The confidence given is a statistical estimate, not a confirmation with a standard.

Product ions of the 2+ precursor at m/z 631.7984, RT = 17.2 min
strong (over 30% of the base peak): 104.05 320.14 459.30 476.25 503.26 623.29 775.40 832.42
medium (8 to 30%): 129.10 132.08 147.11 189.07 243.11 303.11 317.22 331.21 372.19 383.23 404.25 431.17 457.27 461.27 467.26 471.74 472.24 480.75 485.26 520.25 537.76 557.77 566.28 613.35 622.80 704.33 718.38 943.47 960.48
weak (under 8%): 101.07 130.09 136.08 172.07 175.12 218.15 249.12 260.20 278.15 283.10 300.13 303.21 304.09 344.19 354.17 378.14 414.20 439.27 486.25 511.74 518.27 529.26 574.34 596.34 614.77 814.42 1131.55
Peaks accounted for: 832.42 y9 | 459.30 y4 | 104.05 imm. M | 623.29 precursor-17^2+ | 775.40 y8 | 566.28 y12^2+ | 303.11 b3 | 613.35 y6-18 | 960.48 y10 | 147.11 y1 | 472.24 y10-17^2+ | 557.77 y12-17^2+ | 537.76 y11^2+ | 243.11 int. NQ | 431.17 b4 | 129.10 y1-18 | 718.38 y7 | 471.74 y10-18^2+ | 622.80 precursor-18^2+ | 943.47 y10-17 | 189.07 b2 | 480.75 y10^2+ | 300.13 int. GNQ | 303.21 y2 | 574.34 y5 | 814.42 y9-18 | 529.26 y11-17^2+ | 130.09 y1-17 | 172.07 int. GN | 1131.55 y12 | 101.07 imm. Q
Peptide: MGNQGGSGDGVRK (99%)
Mods: none
Chemical formula: C48H83N19O19S
Theoretical neutral mass: 1261.5833 Da
Error: -0.9 ppm
Matched intensity: 62%
Bonds covered: 10 of 12
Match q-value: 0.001
Cleavage: one end was not made by the enzyme
Order taken from the database: S7-G8, G10-V11

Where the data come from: Organism(s): Maribacter sp. MAR_2009_72. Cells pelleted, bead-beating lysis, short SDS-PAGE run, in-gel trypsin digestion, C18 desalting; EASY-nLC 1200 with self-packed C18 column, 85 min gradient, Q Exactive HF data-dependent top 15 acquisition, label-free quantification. Sample details: strain: MAR_2009_72 (DSM 29384); material: cells; medium: HaHa_100V with 0.3 g/L casamino acids; treatment: galactose; dose: 2 g/L; time: harvest at OD600 0.25. Proteins were digested with trypsin. Recorded with HCD fragmentation (instrument: Q Exactive HF).